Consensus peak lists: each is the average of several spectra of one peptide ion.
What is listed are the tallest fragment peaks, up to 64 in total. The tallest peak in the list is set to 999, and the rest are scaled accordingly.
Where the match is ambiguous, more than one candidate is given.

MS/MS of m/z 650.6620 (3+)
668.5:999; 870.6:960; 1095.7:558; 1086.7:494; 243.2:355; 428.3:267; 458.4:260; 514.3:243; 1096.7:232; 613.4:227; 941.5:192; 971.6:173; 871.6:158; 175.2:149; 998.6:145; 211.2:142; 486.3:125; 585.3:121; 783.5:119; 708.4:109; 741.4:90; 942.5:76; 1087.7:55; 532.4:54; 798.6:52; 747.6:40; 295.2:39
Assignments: 458.4 is y4; 668.5 is y6; 783.5 is y7; 870.6 is y8; 941.5 is y9; 998.6 is y10; 1095.7 is y11; 243.2 is b4; 708.4 is b8; 428.3 is b9²⁺ or a6; 871.6 is y8 13C; 942.5 is y9 13C; 1096.7 is y11 13C
Possible identities:
1. GGGAVNDHFPGASDPLLPTK	0.99
Bonds covered: 9 of 19
Stretches of unproven order: G1-A4, V5-H8, P15-L16, L17-K20

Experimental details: The sample originates from Zea mays. The spectra were recorded with HCD fragmentation. MS2 resolution: low (0.5 m/z tolerance).